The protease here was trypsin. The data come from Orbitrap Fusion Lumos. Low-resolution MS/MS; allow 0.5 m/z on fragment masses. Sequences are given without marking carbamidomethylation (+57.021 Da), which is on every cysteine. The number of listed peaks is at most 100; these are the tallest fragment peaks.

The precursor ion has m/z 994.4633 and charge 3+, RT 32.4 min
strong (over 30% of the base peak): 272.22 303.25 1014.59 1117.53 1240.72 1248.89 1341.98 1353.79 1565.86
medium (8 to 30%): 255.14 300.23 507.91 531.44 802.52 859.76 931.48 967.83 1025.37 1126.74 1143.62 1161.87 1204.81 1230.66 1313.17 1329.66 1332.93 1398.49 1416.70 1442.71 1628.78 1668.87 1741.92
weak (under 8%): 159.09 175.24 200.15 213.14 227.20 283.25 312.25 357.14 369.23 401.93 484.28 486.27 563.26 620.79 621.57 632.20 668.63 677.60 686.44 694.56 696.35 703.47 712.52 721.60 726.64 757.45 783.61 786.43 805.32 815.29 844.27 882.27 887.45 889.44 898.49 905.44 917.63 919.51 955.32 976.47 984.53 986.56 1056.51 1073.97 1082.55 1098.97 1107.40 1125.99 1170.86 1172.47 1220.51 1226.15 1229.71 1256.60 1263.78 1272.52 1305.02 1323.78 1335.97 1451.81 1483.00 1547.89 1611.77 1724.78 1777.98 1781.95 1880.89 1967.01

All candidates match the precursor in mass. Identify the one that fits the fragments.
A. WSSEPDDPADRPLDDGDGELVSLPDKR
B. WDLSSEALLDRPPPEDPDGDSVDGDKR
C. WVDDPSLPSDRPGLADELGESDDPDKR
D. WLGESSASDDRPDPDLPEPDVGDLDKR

(D)
The b and y ions that match come to 10 for A, 5 for B, 3 for C and 39 for D.

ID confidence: almost certain
Fragment annotation:
- 175.24: y1 +R
- 303.25: y2 +K
- 531.44: y4 +LD
- 703.47: y6 +GD
- 802.52: y7 +V
- 401.93: y7^2
- 917.63: y8 +D
- 1014.59: y9 +P
- 507.91: y9^2
- 1143.62: y10 +E
- 1240.72: y11 +P
- 1353.79: y12 +L
- 1565.86: y14 +PD
- 783.61: y14^2
- 1777.98: y16 +PD
- 967.83: y17^2 +R
- 1025.37: y18^2 +D
- 1082.55: y19^2 +D
- 1161.87: y21^2 +AS
- 1248.89: y23^2 +SS
- 1313.17: y24^2 +E
- 1341.98: y25^2 +G
- 1398.49: y26^2 +L
- 300.23: b2 +WL
- 486.27: b4 +GE
- 1416.70: b13
- 757.45: b14^2 +P
- 1628.78: b15 +D
- 1741.92: b16 +L
- 984.53: b18^2 +PE
- 1226.15: b23^2
- 686.44: y6-NH3
- 1451.81: y13-NH3
- 1547.89: y14-H2O
- 1332.93: y25-H2O^2
- 1611.77: b15-NH3
- 1724.78: b16-NH3
- 272.22: a2
- 905.44: a9